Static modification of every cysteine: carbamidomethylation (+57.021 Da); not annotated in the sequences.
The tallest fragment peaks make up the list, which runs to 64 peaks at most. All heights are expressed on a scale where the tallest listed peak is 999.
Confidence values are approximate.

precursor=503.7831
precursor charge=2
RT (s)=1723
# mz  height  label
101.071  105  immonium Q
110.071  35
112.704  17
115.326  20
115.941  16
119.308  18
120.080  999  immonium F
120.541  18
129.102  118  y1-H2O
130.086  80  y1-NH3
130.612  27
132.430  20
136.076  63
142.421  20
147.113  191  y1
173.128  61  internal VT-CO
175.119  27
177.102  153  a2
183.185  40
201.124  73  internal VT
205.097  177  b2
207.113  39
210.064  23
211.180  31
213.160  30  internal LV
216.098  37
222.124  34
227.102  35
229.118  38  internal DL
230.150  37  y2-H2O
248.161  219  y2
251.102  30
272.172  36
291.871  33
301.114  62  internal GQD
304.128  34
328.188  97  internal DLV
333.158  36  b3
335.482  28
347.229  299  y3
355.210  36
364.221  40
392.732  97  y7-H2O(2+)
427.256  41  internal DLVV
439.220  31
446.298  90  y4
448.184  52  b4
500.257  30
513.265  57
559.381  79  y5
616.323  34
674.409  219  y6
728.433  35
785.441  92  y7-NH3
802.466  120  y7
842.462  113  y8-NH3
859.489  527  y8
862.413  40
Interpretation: FGQDLVVTK 99%
Chemical formula: C46H75N11O14 | Mass error: +2.1 ppm | Intensity explained: 81% | Cleavages seen: 8 of 8 | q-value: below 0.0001 | Source protein: GHMP kinase (Fjoh_1417, A5FK20) | Order taken from the database: none

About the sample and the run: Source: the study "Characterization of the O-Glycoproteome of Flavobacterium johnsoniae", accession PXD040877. Source species: Flavobacterium johnsoniae UW101. Sample conditions: strain: UW101; extract: SDS-PAGE gel bands, trypsin digest. The protein sample was treated with trypsin for digestion. MS instrument: Orbitrap Fusion Lumos.